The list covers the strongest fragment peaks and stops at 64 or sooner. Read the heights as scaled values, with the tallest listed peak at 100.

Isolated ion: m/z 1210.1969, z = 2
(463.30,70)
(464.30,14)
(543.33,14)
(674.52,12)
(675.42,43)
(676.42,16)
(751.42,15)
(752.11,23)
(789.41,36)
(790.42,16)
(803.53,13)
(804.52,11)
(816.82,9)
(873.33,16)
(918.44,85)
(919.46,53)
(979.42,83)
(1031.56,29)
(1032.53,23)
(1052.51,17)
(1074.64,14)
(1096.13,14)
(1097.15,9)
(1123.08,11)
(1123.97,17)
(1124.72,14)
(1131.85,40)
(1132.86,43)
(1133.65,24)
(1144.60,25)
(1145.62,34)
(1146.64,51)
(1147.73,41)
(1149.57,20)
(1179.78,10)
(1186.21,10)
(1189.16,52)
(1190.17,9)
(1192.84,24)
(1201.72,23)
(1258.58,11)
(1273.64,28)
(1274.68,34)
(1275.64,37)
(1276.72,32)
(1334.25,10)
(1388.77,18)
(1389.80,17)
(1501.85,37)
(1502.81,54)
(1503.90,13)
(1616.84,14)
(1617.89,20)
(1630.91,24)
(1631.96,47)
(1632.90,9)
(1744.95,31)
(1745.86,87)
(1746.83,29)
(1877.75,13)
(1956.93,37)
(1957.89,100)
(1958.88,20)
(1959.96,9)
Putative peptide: [TMT6plex]-SLLMEDLLEK[TMT6plex]NPDSK[TMT6plex] (prob. 99%)
Modifications: a TMT 6/10/11-plex tag on the N-terminus, a TMT 6/10/11-plex tag on K10 and a TMT 6/10/11-plex tag on K15
Monoisotopic mass: 2418.3648 Da
Matched intensity: 54%
Backbone bonds with an ion: 11 of 14
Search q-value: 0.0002
Species: Mus musculus
Measured neutral mass: 2418.379 Da
Residues the ladder does not order: P12-D13, S14-K15
Fragment assignments: y2 (463.30) | y4 (675.42) | y5 (789.41) | y6 (1146.64) | y7 (1275.64) | y8 (1388.77) | y9 (1501.85) | y9²⁺ (751.42) | y10 (1616.84) | y11 (1745.86) | y14²⁺ (1052.51) | b3 (543.33) | b4 (674.52) | b5 (803.53) | b6 (918.44) | b7 (1031.56) | b8 (1144.60) | b9 (1273.64) | b10 (1630.91) | b11 (1744.95) | b13 (1956.93) | y7-NH3 (1258.58) | y2 iso1 (464.30) | y4 iso1 (676.42) | y5 iso1 (790.42) | b6 iso1 (919.46) | b7 iso1 (1032.53) | y6 iso1 (1147.73) | y7 iso1 (1276.72) | y8 iso1 (1389.80) | y11 iso1 (1746.83)

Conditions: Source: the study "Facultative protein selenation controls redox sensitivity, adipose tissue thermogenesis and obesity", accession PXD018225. Origin (species): Mus musculus. Proteins were subjected to digestion with trypsin. How were the spectra acquired? On LTQ Orbitrap Velos, using CID. Fragment masses are of low resolution, good to about 0.5 m/z.